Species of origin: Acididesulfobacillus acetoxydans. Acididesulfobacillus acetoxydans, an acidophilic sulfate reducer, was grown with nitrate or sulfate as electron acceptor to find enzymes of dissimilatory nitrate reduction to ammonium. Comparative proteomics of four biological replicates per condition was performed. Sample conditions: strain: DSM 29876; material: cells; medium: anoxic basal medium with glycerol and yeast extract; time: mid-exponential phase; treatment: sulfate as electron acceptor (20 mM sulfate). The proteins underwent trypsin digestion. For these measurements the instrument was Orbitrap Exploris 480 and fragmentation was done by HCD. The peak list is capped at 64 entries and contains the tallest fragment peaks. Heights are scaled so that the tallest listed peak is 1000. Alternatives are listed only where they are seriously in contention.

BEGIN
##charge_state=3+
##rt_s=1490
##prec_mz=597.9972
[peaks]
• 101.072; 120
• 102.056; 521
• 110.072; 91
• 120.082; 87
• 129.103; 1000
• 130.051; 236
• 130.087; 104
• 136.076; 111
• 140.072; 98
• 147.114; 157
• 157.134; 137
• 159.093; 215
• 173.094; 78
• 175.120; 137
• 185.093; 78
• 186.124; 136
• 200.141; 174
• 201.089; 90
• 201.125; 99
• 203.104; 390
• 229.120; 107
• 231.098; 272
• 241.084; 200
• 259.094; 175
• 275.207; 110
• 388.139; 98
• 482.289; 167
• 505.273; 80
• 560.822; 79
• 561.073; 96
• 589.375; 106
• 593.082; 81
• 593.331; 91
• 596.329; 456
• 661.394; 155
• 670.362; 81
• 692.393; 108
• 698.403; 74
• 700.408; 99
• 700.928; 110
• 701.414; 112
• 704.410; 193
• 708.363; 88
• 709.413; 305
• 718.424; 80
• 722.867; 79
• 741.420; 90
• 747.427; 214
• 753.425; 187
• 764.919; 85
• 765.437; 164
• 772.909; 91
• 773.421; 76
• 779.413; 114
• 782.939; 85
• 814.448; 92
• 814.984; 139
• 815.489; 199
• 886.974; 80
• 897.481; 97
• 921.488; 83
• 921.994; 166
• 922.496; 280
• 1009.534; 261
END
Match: VEKNQALGGWLNGLHR - confident, 99%
Modified residues: none
Theoretical neutral mass: 1790.9540 Da
Precursor mass error: +8.8 ppm
Share of listed intensity explained: 30%
Bond coverage: 8 of 15
Neutral mass: 1790.970 Da
Termini: one end was not made by the enzyme
Order not shown by the fragments: V1-E2, K3-A6, G13-H15
Labelled peaks: 101.072 immonium Q | 102.056 immonium E | 110.072 immonium H | 159.093 immonium W | 175.120 y1 | 201.125 a2 | 229.120 b2 | 482.289 y4 | 505.273 y9++ | 596.329 y5 | 670.362 b6 | 692.393 y6-NH3 | 709.413 y6 | 765.437 b7-H2O | 897.481 b9 | 1009.534 y9